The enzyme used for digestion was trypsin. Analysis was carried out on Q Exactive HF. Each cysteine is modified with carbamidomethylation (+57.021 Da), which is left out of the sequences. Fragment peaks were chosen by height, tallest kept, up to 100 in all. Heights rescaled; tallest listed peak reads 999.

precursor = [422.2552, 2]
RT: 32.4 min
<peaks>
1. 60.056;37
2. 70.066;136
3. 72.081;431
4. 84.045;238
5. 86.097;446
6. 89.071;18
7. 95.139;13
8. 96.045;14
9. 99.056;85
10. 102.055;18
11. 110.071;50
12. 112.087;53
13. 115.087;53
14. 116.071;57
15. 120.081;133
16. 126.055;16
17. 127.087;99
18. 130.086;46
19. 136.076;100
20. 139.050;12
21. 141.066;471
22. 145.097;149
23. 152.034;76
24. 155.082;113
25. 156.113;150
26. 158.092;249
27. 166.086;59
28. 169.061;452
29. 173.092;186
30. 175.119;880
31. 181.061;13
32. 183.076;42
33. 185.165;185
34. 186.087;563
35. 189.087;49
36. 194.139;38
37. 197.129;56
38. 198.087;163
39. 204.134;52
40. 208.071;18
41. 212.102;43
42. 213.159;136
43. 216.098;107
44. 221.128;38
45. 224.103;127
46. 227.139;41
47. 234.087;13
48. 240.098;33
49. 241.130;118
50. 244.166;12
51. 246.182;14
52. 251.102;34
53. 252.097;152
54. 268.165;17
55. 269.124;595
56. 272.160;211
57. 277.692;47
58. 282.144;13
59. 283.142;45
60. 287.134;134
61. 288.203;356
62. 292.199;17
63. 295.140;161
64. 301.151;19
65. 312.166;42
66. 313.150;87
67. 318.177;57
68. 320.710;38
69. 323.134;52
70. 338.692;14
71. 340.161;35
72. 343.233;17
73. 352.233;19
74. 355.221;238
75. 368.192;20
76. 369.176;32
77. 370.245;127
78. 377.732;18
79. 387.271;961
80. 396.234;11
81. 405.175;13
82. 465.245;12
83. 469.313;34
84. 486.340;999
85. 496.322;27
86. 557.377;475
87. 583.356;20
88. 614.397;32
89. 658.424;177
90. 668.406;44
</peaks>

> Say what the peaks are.
imm V	72.081
imm L/I	86.097
imm R-NH3	112.087
internal TA-CO	145.097
internal TA-H2O	155.082
a2	158.092
b2-NH3	169.061
internal TA	173.092
y1	175.119
internal VI-CO	185.165
b2	186.087
internal NT-H2O	198.087
internal VI	213.159
internal NT	216.098
b3-H2O	269.124
internal TAV	272.160
b3	287.134
y2	288.203
y6-H2O++	320.710
b4-H2O	340.161
y3-NH3	370.245
y7-H2O++	377.732
y3	387.271
y4-NH3	469.313
y4	486.340
y5	557.377
y6	658.424

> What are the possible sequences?
ANTAVVIR (0.99)

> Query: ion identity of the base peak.
Assignment for m/z 486.340: y4, i.e. the last 4 residues (VVIR), charge 1+.

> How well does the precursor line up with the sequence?
By calculation the m/z is 422.2560, which means an error of -1.8 ppm.

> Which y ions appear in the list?
y1, y2, y3, y4, y5 and y6.